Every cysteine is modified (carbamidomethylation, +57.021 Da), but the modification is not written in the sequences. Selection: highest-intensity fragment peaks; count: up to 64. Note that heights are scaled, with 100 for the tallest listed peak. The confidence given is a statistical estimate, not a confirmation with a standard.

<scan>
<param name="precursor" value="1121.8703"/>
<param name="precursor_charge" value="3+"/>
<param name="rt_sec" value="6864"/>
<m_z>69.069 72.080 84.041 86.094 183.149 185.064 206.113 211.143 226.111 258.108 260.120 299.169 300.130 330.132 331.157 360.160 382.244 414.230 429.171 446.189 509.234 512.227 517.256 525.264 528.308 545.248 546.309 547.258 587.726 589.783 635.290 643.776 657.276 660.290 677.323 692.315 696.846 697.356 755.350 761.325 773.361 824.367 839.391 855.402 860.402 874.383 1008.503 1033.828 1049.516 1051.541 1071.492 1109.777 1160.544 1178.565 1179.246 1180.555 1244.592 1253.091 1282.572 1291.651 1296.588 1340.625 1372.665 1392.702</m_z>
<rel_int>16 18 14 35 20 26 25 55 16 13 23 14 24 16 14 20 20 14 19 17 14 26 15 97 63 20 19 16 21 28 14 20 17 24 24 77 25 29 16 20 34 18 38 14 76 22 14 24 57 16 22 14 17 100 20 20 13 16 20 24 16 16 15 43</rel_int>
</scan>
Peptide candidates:
1) TSAADVDISPLSDVLDDEGATIEPLFGTTEER, probability 90%
Modifications: none
Calculated monoisotopic mass: 3362.5889 Da
Cleavages seen: 14 of 31
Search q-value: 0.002
Measured neutral mass: 3362.589 Da
Termini: one end was not made by the enzyme
Order taken from the database: T1-A3, P10-A20, P24-L25, T28-R32
Ions assigned: y5 (635.290), y6 +G (692.315), y7 +F (839.391), y9 +PL (1049.516), y9^2 (525.264), y10 +E (1178.565), y10^2 (589.783), y11 +I (1291.651), y12 +T (1392.702), y12^2 (696.846), b3 +TSA (260.120), b4 +A (331.157), b5 +D (446.189), b6 +V (545.248), b7 +D (660.290), b8 +I (773.361), b9 +S (860.402), y10-H2O (1160.544), y16-NH3^2 (874.383), b8-H2O (755.350), a6 (517.256), internal-PL-CO (183.149), internal-PL (211.143), internal-AAD (258.108), immonium V (72.080), immonium L/I (86.094)

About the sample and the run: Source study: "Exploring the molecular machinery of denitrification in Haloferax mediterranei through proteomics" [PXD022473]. Taxonomy: Haloferax mediterranei ATCC 33500. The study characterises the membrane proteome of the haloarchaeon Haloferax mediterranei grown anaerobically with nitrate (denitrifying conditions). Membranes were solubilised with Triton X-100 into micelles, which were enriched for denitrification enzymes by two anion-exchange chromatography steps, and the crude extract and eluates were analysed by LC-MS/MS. The sample: strain: R-4 (ATCC 33500); material: membrane fraction (detergent micelles); genotype: wild type; treatment: anaerobic with 50 mM nitrate (denitrifying); time: 6 days anaerobic incubation; medium: 20% salt water with 0.5% yeast extract; extract: Triton X-100 solubilised membrane proteins; method: reversed-phase peptide LC, positive ESI QTOF, Auto MS/MS. Digest: trypsin. The spectra were recorded with CID fragmentation.